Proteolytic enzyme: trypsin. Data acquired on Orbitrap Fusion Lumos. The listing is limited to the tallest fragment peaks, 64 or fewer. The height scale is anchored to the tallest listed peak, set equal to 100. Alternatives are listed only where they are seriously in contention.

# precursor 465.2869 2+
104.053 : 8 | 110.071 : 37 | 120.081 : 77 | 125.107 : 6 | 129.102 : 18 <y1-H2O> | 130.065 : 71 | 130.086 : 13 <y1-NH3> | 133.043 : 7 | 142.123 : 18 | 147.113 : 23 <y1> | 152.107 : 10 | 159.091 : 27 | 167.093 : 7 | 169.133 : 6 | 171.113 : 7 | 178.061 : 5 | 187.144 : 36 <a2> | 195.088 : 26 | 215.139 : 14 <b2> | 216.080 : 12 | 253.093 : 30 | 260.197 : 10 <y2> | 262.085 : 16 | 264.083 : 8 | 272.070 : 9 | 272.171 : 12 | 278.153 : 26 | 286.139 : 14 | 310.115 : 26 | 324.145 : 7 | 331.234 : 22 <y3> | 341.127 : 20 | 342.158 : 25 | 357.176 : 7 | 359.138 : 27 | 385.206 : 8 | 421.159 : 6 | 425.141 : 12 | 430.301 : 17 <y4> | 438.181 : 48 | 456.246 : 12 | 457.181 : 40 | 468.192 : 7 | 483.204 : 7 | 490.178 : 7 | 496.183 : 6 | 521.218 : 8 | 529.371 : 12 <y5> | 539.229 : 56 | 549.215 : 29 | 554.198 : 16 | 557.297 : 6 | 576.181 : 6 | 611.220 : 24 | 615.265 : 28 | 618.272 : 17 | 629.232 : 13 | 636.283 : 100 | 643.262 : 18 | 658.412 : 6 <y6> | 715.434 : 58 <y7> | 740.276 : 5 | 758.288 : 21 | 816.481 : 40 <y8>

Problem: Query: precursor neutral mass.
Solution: 928.559 Da; that is (m/z − 1.00728) times 2.

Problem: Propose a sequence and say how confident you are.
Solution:
- LTGEVVALK (confident)

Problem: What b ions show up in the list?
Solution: b2.

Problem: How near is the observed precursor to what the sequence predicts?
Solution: By calculation the m/z is 465.2869, which means an error of -0.1 ppm.

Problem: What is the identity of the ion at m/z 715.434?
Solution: The annotation at m/z 715.434 is y7, which stands for the last 7 residues (GEVVALK), charge 1+.

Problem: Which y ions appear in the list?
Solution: y1, y2, y3, y4, y5, y6, y7 and y8.